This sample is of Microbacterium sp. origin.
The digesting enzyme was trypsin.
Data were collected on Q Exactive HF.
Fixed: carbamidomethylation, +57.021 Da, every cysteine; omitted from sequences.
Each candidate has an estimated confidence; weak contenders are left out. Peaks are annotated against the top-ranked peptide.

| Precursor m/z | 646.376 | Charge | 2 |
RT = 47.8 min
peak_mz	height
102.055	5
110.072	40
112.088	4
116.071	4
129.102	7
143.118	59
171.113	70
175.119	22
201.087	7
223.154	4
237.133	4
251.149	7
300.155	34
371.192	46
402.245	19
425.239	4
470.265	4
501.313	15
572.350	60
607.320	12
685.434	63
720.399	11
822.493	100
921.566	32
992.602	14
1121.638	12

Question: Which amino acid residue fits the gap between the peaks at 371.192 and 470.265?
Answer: Gap of 99.073 observed, consistent with residue mass 99.068 for valine (V).

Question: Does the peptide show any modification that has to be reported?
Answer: No, there is none to report.

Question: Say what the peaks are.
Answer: 102.055 (E immonium), 110.072 (H immonium), 112.088 (R-NH3 immonium), 143.118 (a2), 171.113 (b2), 175.119 (y1), 201.087 (internal EA), 223.154 (internal HL-CO), 237.133 (internal VH), 251.149 (internal HL), 300.155 (b3), 371.192 (b4), 402.245 (y4), 470.265 (b5), 501.313 (y5), 572.350 (y6), 607.320 (b6), 685.434 (y7), 720.399 (b7), 822.493 (y8), 921.566 (y9), 992.602 (y10), 1121.638 (y11)

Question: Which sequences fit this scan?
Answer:
  GIEAVHLAVGVAR [99%]

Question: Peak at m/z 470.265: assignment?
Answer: What appears at m/z 470.265 is b5, namely the first 5 residues (GIEAV), charge 1+.

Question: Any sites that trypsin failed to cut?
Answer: No, none.

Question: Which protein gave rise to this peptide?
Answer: AAA family ATPase (MLI01_05910, A0A4Y4B258, Microbacterium maritypicum), residues 120 to 132 (not unique: other genes encoding it, 3).